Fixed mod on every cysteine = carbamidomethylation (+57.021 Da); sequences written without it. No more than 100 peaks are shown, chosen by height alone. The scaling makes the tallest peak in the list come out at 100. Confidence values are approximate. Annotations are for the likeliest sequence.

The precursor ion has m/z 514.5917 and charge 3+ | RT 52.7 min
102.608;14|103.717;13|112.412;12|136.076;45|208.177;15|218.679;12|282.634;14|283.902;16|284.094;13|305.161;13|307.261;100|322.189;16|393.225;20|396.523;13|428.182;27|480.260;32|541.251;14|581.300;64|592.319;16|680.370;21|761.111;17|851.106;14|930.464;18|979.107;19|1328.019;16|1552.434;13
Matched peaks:
  322.189 y2
  393.225 y3
  480.260 y4
  581.300 y5
  680.370 y6
  930.464 y8
  428.182 b4
  305.161 y2-NH3
  136.076 imm. Y
Best hit: PSDQLASYVTSAFR
Certainty: secure, 99%
Calculated monoisotopic mass: 1540.7522 Da
Bonds covered: 7 of 13
Measured neutral mass: 1540.753 Da
Specificity: one end was not made by the enzyme
Order not fixed by the main ion series: P1-Q4, L5-A6, S7-Y8, F13-R14

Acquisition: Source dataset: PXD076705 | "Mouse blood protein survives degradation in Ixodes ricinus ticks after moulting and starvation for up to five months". Origin (species): Ixodes ricinus. Recorded for this sample: material: whole tick protein extract (pooled ticks). The proteins underwent trypsin digestion. The spectra come from Q Exactive HF, and fragmentation was by HCD.